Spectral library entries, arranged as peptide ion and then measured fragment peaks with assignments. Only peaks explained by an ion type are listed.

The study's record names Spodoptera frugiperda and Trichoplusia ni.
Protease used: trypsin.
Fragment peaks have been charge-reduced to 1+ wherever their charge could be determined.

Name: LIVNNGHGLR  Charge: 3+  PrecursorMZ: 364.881
110.0716 100 imm(H)
158.0922 7 y1-NH3
175.1190 36 y1
185.1649 15 int. IV-CO
195.0883 4 int. GH
199.1805 45 a2
213.1597 4 int. IV
214.1186 8 int. VN
227.1754 6 b2
229.0928 4 int. NN
241.6453 6 y4^2
345.2226 19 y3
482.2838 11 y4
539.3049 21 y5
636.3208 8 y6-NH3
653.3469 32 y6
750.3646 22 y7-NH3
767.3900 45 y7
866.4598 8 y8
Confidence: confident

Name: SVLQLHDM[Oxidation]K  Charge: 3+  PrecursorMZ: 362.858
110.0717 33 imm(H)
129.1025 18 y1-H2O
130.0865 6 y1-NH3
147.1129 9 y1
159.1130 100 a2
187.1079 9 b2
214.1550 2 int. LQ-CO
223.1560 2 int. LH-CO
230.1500 9 y2-CH4SO
242.1501 15 int. LQ
251.1504 8 int. LH
253.0932 10 int. HD
294.1478 17 y2
345.1750 8 y3-CH4SO
366.1772 8 int. LHD
385.1864 3 y6-H2O^2
409.1750 7 y3
482.2365 8 y4-CH4SO
494.2322 2 int. QLHD
546.2339 11 y4
595.3199 12 y5-CH4SO
659.3187 9 y5
723.3784 3 y6-CH4SO
770.3542 8 y6-NH3
787.3760 2 y6
900.4610 3 y7
Confidence: confident